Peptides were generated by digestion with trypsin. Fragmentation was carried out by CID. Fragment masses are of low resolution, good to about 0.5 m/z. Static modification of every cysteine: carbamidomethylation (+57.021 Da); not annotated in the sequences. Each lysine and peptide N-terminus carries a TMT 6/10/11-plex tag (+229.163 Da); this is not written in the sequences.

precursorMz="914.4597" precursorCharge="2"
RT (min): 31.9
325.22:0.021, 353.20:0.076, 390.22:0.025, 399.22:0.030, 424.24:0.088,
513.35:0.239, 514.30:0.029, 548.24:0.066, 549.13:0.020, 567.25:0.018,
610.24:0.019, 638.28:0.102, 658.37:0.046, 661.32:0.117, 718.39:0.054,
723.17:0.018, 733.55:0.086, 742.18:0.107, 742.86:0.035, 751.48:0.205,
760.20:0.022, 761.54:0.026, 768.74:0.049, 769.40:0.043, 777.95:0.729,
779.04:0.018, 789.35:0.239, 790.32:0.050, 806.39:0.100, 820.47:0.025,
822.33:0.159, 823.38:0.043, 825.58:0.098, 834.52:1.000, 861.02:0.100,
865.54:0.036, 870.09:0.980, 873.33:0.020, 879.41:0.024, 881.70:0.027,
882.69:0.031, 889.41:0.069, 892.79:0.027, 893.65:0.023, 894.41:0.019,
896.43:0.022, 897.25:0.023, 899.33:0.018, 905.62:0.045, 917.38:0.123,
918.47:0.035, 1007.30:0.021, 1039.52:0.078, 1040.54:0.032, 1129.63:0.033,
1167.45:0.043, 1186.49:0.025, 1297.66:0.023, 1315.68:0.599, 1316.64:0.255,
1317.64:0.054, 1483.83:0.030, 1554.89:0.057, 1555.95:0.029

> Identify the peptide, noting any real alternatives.
CGTLGAQPDGEPAALAA
ID confidence: near certain, 99%

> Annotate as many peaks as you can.
b11 at 1315.68, b11 13C at 1316.64, b6 at 789.35, y6 at 513.35, b7 at 917.38, b4 at 661.32, y11 at 1039.52, a7 at 889.41, b3 at 548.24, b14 at 1554.89, b5 at 718.39, b6 13C at 790.32, prec-H2O++ at 905.62, y13 at 1167.45, b7 13C at 918.47, b9 at 1129.63, y11 13C at 1040.54, b13 at 1483.83, y5-NH3 at 399.22, y6 13C at 514.30, b14 13C at 1555.95, a6 at 761.54, b10 at 1186.49, b1 at 390.22, b11-H2O at 1297.66, b3 13C at 549.13

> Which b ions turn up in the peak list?
b1, b3, b4, b5, b6, b7, b9, b10, b11, b13 and b14.

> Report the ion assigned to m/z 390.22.
The ion observed at m/z 390.22 is b1. It represents the first residue (C), charge 1+.

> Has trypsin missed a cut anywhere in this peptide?
Zero missed sites.

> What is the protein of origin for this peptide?
Insulin receptor substrate 4 (IRS4, O14654), residues 206 to 222.